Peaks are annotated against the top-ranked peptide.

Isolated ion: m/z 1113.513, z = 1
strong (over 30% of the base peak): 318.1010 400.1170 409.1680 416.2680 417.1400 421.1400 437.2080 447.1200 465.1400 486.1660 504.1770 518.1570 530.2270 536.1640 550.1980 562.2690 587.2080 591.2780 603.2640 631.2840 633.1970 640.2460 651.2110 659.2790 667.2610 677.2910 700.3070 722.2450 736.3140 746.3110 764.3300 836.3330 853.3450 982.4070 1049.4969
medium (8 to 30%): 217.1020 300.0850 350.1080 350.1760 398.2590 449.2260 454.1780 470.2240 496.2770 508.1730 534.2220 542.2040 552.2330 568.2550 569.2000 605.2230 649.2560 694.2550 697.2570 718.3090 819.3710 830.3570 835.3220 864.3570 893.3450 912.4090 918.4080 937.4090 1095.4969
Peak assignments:
350.1760 → y3 +M(+15.99)AL
437.2080 → y4 +S
552.2330 → y5 +D
667.2610 → y6 +D
853.3450 → y7 +W
562.2690 → b4
677.2910 → b5 +D
764.3300 → b6 +S
982.4070 → b8 +M(+15.99)A
534.2220 → y5-H2O
603.2640 → y6-CH4SO
649.2560 → y6-H2O
835.3220 → y7-H2O
659.2790 → b5-H2O
746.3110 → b6-H2O
893.3450 → b7-H2O
918.4080 → b8-CH4SO
1049.4969 → prec-CH4SO
1095.4969 → prec-H2O
350.1080 → internal-DSM(+15.99)
417.1400 → internal-WDD
421.1400 → internal-DSM(+15.99)A
504.1770 → internal-WDDS
530.2270 → internal-LWDD
Assignment: FLWDDSM(+15.99)AL, probability 99%
PTMs: oxidation on M7 | Calculated monoisotopic mass: 1112.4848 Da | Cleavages seen: 6 of 8 | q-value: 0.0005 | Protein match: Echinoderm microtubule-associated protein-like 2 (EML2, O95834) | Location: 626-634 | Protein's organism: Homo sapiens | Neutral mass: 1112.506 Da | Order taken from the database: F1-L2, M7-A8

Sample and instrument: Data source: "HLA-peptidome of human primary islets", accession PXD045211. The material is from Homo sapiens. Sample details: material: pancreatic islets; clinical group: non-diabetic donor; treatment: none (untreated); extract: HLA class I-bound peptides (W6/32 immunoprecipitation). These are peptides measured without any protease digest. Instrument | timsTOF SCP.